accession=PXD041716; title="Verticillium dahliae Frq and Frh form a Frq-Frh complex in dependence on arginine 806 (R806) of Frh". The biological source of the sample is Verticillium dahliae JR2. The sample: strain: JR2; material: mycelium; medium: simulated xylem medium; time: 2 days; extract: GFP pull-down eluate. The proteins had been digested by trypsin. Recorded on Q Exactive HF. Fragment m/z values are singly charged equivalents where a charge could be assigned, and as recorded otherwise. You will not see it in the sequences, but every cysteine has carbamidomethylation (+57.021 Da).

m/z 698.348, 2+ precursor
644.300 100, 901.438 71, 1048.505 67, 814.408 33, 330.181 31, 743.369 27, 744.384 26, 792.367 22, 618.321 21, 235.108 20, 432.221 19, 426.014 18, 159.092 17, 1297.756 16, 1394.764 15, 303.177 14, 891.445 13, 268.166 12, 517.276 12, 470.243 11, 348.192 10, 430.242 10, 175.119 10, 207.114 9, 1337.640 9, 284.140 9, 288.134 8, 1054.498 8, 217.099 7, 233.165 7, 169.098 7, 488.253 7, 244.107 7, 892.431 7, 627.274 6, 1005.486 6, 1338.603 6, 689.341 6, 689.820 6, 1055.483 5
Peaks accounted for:
y1 175.119
y2 303.177
y3 432.221
y5 644.300
y6 743.369
y7 814.408
y8 901.438
y9 1048.505
b2 235.108
b3 348.192
y5-NH3 627.274
b2-H2O 217.099
b3-H2O 330.181
a2 207.114
prec-H2O²⁺ 689.341
AVP internal 268.166
First choice: FSIFSAVPDEQR (very high)
Molecular formula: C63H94N16O20
Theoretical neutral mass: 1394.6830 Da
Matched intensity: 62%
Protein: Serine/threonine-protein phosphatase (BJF96_g5626, A0A444SAH9)
Residues: 334-345
Protein's organism: Verticillium dahliae
Measured neutral mass: 1394.681 Da
Order taken from the database: F1-S2, P8-D9